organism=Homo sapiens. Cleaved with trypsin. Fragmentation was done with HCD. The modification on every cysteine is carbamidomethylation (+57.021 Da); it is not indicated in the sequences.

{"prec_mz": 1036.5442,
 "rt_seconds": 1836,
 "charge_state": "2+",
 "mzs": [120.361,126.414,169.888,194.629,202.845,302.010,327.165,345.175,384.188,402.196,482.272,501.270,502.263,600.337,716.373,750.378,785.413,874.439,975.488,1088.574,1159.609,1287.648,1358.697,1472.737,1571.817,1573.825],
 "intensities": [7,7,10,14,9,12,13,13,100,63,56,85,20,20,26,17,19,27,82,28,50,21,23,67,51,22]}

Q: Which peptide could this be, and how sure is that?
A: (carb)-SLTGVVNAQALTSAFSPHTK
Match confidence: confident

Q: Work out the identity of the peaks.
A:
y4 482.272
y6 716.373
y8 874.439
y9 975.488
y10 1088.574
y11 1159.609
y12 1287.648
y13 1358.697
y14 1472.737
y15 1571.817
b3 345.175
b4 402.196
b5 501.270
b6 600.337
b8 785.413
b3-H2O 327.165
b4-H2O 384.188

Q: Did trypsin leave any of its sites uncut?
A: The peptide contains none.